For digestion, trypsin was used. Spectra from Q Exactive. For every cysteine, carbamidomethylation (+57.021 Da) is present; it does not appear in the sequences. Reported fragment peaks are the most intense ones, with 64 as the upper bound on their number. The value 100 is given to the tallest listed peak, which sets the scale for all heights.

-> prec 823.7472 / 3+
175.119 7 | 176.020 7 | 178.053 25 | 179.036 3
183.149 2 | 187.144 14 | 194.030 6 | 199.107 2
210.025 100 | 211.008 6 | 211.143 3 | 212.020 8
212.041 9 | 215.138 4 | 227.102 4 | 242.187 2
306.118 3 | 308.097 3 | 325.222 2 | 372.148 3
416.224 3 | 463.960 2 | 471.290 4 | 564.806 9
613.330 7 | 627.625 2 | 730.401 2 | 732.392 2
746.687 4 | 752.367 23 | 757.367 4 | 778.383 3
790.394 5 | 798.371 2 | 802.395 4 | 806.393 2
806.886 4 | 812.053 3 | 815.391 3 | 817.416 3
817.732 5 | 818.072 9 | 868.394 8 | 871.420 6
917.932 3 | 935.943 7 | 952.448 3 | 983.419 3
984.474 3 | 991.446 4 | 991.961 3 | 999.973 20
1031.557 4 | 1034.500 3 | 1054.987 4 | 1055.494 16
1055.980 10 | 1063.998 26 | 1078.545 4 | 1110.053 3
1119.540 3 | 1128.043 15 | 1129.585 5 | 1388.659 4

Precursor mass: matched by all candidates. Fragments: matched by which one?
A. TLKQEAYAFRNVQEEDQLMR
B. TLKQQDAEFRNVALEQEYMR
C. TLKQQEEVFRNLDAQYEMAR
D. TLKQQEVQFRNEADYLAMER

Pick C, TLKQQEEVFRNLDAQYEMAR.

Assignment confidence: confident
Labelled peaks: 175.119 (y1); 868.394 (y7); 983.419 (y8); 757.367 (y12²⁺); 806.886 (y13²⁺); 871.420 (y14²⁺); 935.943 (y15²⁺); 999.973 (y16²⁺); 1063.998 (y17²⁺); 1128.043 (y18²⁺); 752.367 (y18³⁺); 215.138 (b2); 471.290 (b4); 798.371 (y13-NH3²⁺); 991.446 (y16-NH3²⁺); 1054.987 (y17-H2O²⁺); 1055.494 (y17-NH3²⁺); 1119.540 (y18-NH3²⁺); 325.222 (b3-H2O); 187.144 (a2); 817.732 (precursor-H2O³⁺); 818.072 (precursor-NH3³⁺)